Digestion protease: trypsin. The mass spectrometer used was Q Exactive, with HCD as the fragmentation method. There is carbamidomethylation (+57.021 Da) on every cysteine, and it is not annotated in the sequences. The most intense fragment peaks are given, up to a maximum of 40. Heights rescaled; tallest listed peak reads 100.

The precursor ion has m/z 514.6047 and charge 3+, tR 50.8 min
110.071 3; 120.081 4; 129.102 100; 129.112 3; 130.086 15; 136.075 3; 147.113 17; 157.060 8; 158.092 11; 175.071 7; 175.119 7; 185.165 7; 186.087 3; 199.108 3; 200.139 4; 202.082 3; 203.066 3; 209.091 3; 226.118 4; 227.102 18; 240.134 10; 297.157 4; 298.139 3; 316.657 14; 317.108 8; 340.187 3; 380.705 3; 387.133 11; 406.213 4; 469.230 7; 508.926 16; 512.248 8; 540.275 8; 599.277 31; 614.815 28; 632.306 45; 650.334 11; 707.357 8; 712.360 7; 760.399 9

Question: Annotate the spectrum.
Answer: y1-H2O+ = 129.102; y5+ = 632.306; y10++ = 614.815; y1+ = 147.113; precursor-NH3+++ = 508.926; y1-NH3+ = 130.086; y5++ = 316.657; internal PEC = 387.133; y11++ = 650.334; y6+ = 760.399; y12++ = 707.357; b5+ = 540.275; internal PELE = 469.230; y3+ = 406.213; b3-NH3+ = 297.157; b2-NH3+ = 226.118; y6++ = 380.705; internal PEL = 340.187; internal APE = 298.139

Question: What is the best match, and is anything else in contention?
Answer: KNAPELEKPECVK
Certainty: very strong, 99%
Another precursor seems to contribute: SDNLSYSSR (2+, m/z 514.74): y1+ = 175.119; b2+ = 203.066; b3+ = 317.108; y4+ = 512.248; y5+ = 599.277; y6+ = 712.360